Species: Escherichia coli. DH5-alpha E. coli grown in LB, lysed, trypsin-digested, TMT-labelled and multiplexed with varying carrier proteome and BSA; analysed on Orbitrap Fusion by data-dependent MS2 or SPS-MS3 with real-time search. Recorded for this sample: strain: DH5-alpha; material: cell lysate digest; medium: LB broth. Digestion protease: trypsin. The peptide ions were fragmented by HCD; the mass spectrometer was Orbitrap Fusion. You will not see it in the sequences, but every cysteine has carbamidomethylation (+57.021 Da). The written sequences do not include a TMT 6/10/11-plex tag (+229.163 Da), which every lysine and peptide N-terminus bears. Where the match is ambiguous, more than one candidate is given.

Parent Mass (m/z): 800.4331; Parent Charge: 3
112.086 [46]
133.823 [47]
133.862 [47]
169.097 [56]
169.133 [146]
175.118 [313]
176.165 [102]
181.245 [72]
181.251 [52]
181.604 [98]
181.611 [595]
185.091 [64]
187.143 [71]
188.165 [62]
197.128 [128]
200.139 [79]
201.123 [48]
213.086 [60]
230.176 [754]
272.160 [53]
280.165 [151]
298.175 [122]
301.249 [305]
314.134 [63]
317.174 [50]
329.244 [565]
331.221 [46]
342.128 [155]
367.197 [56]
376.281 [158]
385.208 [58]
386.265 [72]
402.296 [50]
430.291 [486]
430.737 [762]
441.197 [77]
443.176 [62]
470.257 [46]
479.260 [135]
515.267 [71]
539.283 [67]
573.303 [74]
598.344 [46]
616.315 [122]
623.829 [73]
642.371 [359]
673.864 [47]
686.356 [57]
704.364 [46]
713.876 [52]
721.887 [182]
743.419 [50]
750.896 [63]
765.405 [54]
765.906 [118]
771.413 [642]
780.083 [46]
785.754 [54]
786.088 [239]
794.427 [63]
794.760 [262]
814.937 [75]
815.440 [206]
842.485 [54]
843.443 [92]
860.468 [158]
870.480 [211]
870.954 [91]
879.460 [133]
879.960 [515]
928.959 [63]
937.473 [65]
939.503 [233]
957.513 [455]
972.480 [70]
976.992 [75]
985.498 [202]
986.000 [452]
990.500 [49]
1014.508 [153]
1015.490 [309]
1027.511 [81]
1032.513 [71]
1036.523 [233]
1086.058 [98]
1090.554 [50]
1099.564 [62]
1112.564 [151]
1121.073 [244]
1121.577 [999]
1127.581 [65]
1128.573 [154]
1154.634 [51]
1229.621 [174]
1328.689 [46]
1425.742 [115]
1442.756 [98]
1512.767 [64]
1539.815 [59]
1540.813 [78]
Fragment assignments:
| m/z | ion |
|---|---|
| 112.086 | immonium R-NH3 |
| 169.133 | PV-CO internal |
| 175.118 | y1 |
| 185.091 | SP internal |
| 197.128 | PV internal |
| 201.123 | VT internal |
| 213.086 | PD internal |
| 272.160 | TLG internal |
| 280.165 | PVT-H2O internal |
| 298.175 | PVT internal |
| 301.249 | a1 |
| 314.134 | TPD internal |
| 317.174 | y5(2+) |
| 329.244 | b1 |
| 331.221 | y2 |
| 342.128 | PDE internal |
| 385.208 | SPVT internal |
| 402.296 | a2 |
| 430.291 | b2 |
| 430.737 | y7(2+) |
| 441.197 | PDEV internal |
| 443.176 | TPDE internal |
| 515.267 | y4-NH3 |
| 573.303 | y10(2+) |
| 616.315 | y5-NH3 |
| 623.829 | y11(2+) |
| 642.371 | b4 |
| 721.887 | y13(2+) |
| 765.405 | y14(2+) |
| 771.413 | b5 |
| 794.427 | p-H2O(3+) |
| 794.760 | p-NH3(3+) |
| 814.937 | y15(2+) |
| 842.485 | a6 |
| 843.443 | y7-NH3 |
| 860.468 | y7 |
| 870.480 | b6 |
| 870.954 | y16-NH3(2+) |
| 879.460 | y16(2+) |
| 939.503 | b7-H2O |
| 957.513 | b7 |
| 976.992 | y18-NH3(2+) |
| 985.498 | y18(2+) |
| 986.000 | y18(2+) M+1 |
| 1014.508 | y9-H2O |
| 1015.490 | y9-NH3 |
| 1027.511 | y19-NH3(2+) |
| 1032.513 | y9 |
| 1127.581 | y10-H2O |
| 1128.573 | y10-NH3 |
| 1229.621 | y11-NH3 |
| 1328.689 | y12-NH3 |
| 1425.742 | y13-NH3 |
| 1442.756 | y13 |
| 1512.767 | y14-NH3 |
| 1539.815 | b13 |
| 1540.813 | b13 M+1 |
Match: VTPDEVSPVTLGDNLTSNRR (prob. 99%)
Molecular formula: C98[13C]4H172N29[15N]O36; Calculated monoisotopic mass: 2398.2655 Da; Matched intensity: 60%; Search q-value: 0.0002; Order not shown by the fragments: P3-D4, P8-V9, G12-D13, N14-L15, T16-N18